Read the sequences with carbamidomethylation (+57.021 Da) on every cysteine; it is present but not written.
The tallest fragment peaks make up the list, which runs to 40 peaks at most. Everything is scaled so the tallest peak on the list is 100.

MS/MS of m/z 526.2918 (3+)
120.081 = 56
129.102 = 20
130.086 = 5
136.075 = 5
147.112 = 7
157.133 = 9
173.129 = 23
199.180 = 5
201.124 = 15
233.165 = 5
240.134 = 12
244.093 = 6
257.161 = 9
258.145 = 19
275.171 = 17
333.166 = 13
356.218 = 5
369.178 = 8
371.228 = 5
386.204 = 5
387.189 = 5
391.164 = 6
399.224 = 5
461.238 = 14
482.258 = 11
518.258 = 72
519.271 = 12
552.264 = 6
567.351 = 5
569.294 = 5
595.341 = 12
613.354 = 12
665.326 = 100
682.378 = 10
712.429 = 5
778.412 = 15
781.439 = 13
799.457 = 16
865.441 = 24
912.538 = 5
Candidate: EKEILVSIFGGEQK
Match probability: 99%
Molecular formula: C71H117N17O23
Calculated monoisotopic mass: 1575.8508 Da
Precursor mass error: +1.7 ppm
Matched intensity: 89%
From protein: Intein C-terminal splicing region (ANACAC_02886, B0MHC4)
Position in protein: 13-26
Precursor neutral mass: 1575.854 Da
Residues the ladder does not order: E1-K2, G11-E12
Fragment assignments: 120.081 is immonium F; 129.102 is y1-H2O; 130.086 is y1-NH3; 147.112 is y1; 173.129 is internal-SI-CO; 201.124 is internal-SI; 240.134 is b2-H2O; 244.093 is internal-GGE; 257.161 is y2-H2O; 258.145 is b2; 275.171 is y2; 333.166 is y6^2; 356.218 is internal-EIL; 369.178 is b3-H2O; 371.228 is internal-KEI; 386.204 is y3-H2O; 387.189 is b3; 391.164 is internal-FGGE; 461.238 is y4; 482.258 is b4-H2O; 518.258 is y5; 595.341 is b5-H2O; 613.354 is b5; 665.326 is y6; 712.429 is b6; 778.412 is y7; 781.439 is b7-H2O; 799.457 is b7; 865.441 is y8; 912.538 is b8

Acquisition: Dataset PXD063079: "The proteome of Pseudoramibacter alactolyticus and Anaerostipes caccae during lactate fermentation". Organisms in this study: Anaerostipes caccae and Pseudoramibacter alactolyticus. Conditions of this sample: material: cells; time: mid-exponential phase. Digestion protease: trypsin. MS2 spectra: HCD, acquired on Q Exactive.